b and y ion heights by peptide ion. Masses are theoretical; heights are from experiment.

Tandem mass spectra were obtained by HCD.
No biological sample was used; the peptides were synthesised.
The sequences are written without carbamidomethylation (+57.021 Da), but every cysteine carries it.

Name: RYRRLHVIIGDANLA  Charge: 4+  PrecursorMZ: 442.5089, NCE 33
203.139 (4.0) y2, 327.867 (2.0) b7+++, 365.561 (9.0) b8+++, 403.256 (7.0) b9+++, 422.263 (7.0) b10+++, 441.762 (2.0) b6++,
460.605 (100.0) b11+++, 483.288 (1.0) y13+++, 484.285 (14.0) b12+++, 491.296 (4.0) b7++, 522.299 (24.0) b13+++, 547.838 (7.0) b8++,
604.380 (2.0) b9++, 632.891 (4.0) b10++, 690.405 (28.0) b11++, 725.923 (15.0) b12++, 782.945 (4.0) b13++

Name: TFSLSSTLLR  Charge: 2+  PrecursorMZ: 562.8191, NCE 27
175.119 (2.0) y1, 249.123 (32.0) b2, 288.203 (2.0) y2, 336.155 (11.0) b3, 401.287 (2.0) y3, 449.239 (1.0) b4,
502.335 (4.0) y4, 512.295 (3.0) y9++, 589.367 (14.0) y5, 676.399 (46.0) y6, 789.483 (17.0) y7, 876.515 (100.0) y8,
1023.583 (1.0) y9

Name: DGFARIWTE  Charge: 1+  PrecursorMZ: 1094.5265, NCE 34
249.108 (2.0) y2, 320.124 (19.0) b3, 391.161 (10.0) b4, 435.187 (2.0) y3, 547.262 (21.0) b5, 660.346 (4.0) b6,
704.373 (3.0) y5, 775.410 (2.0) y6, 846.426 (3.0) b7, 922.478 (1.0) y7, 947.473 (6.0) b8, 979.500 (100.0) y8

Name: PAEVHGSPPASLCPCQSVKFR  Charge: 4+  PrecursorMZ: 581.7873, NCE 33
169.097 (21.0) b2, 175.119 (14.0) y1, 267.637 (24.0) b5++, 296.148 (26.0) b6++, 298.140 (17.0) b3, 318.695 (4.0) y5++,
322.187 (13.0) y2, 339.664 (48.0) b7++, 341.180 (3.0) y8+++, 382.724 (2.0) y6++, 388.190 (34.0) b8++, 394.523 (2.0) y9+++,
397.208 (12.0) b4, 436.717 (11.0) b9++, 450.282 (21.0) y3, 462.740 (11.0) y7++, 472.235 (17.0) b10++, 511.266 (88.0) y8++,
515.751 (21.0) b11++, 517.259 (19.0) y13+++, 534.267 (13.0) b5, 549.351 (12.0) y4, 549.610 (64.0) y14+++, 572.293 (3.0) b12++,
591.289 (63.0) b6, 636.383 (36.0) y5, 643.314 (4.0) y17+++, 647.823 (8.0) y10++, 652.309 (2.0) b13++, 676.336 (1.0) y18+++,
678.321 (55.0) b7, 691.339 (25.0) y11++, 719.351 (2.0) y19+++, 726.858 (19.0) y12++, 743.030 (3.0) y20+++, 764.441 (29.0) y6,
775.373 (55.0) b8, 823.911 (39.0) y14++, 895.937 (1.0) y16++, 924.472 (16.0) y7, 943.463 (5.0) b10, 1021.525 (100.0) y8,
1030.495 (7.0) b11, 1143.579 (4.0) b12, 1181.555 (17.0) y9, 1294.640 (2.0) y10, 1381.672 (4.0) y11, 1452.709 (1.0) y12,
1549.761 (1.0) y13

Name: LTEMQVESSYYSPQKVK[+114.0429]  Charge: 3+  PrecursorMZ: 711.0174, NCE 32
215.139 (22.0) b2, 261.156 (30.0) y1, 344.182 (14.0) b3, 357.219 (35.0) y5++, 360.224 (11.0) y2, 400.735 (5.0) y6++,
488.319 (26.0) y3, 603.281 (8.0) b5, 616.378 (10.0) y4, 702.349 (14.0) b6, 713.430 (100.0) y5, 800.462 (44.0) y6,
918.424 (6.0) b8, 963.526 (23.0) y7, 1126.589 (6.0) y8, 1429.696 (5.0) y11

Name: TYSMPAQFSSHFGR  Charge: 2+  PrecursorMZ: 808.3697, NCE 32
175.119 (2.0) y1, 232.140 (4.0) y2, 265.118 (27.0) b2, 352.150 (33.0) b3, 379.209 (5.0) y3, 483.233 (2.0) y8++,
516.268 (5.0) y4, 518.752 (5.0) y9++, 567.278 (40.0) y10++, 603.300 (6.0) y5, 632.798 (6.0) y11++, 676.314 (2.0) y12++,
690.332 (14.0) y6, 837.400 (21.0) y7, 965.459 (12.0) y8, 1036.496 (13.0) y9, 1133.549 (100.0) y10, 1264.589 (6.0) y11,
1351.621 (19.0) y12

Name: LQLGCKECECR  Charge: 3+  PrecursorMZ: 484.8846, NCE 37
175.119 (17.0) y1, 242.150 (37.0) b2, 335.150 (46.0) y2, 441.184 (36.0) y6++, 464.192 (14.0) y3, 521.199 (25.0) y7++,
549.710 (44.0) y8++, 606.252 (23.0) y9++, 624.223 (69.0) y4, 753.265 (100.0) y5, 881.360 (45.0) y6, 1041.391 (9.0) y7,
1098.412 (22.0) y8, 1211.497 (1.0) y9

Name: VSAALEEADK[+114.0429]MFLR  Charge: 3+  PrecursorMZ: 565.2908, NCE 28
175.119 (21.0) y1, 187.108 (38.0) b2, 258.145 (5.0) b3, 288.203 (12.0) y2, 329.182 (7.0) b4, 404.729 (5.0) y5++,
435.271 (26.0) y3, 442.266 (3.0) b5, 462.242 (5.0) y6++, 497.761 (6.0) y7++, 562.282 (9.0) y8++, 566.312 (30.0) y4,
571.309 (2.0) b6, 626.803 (19.0) y9++, 683.345 (47.0) y10++, 718.864 (42.0) y11++, 754.382 (77.0) y12++, 771.388 (2.0) b8,
797.898 (100.0) y13++, 808.450 (18.0) y5, 923.477 (31.0) y6, 994.514 (35.0) y7, 1123.556 (39.0) y8, 1252.599 (29.0) y9,
1365.683 (4.0) y10

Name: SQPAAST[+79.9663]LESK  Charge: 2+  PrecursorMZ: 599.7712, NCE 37
147.113 (62.0) y1, 216.098 (100.0) b2, 234.145 (41.0) y2, 363.187 (17.0) y3, 476.271 (26.0) y4, 492.226 (30.0) y9++,
815.355 (14.0) y7, 886.392 (23.0) y8, 983.445 (31.0) y9

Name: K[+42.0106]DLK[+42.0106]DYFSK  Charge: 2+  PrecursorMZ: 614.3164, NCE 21
147.113 (17.0) y1, 234.145 (51.0) y2, 286.140 (83.0) b2, 381.213 (32.0) y3, 399.224 (44.0) b3, 471.750 (8.0) y7++,
541.264 (1.0) b8++, 544.277 (56.0) y4, 569.329 (38.0) b4, 659.304 (72.0) y5, 684.356 (45.0) b5, 829.409 (71.0) y6,
847.420 (17.0) b6, 942.493 (100.0) y7, 994.488 (27.0) b7, 1057.520 (42.0) y8, 1081.520 (11.0) b8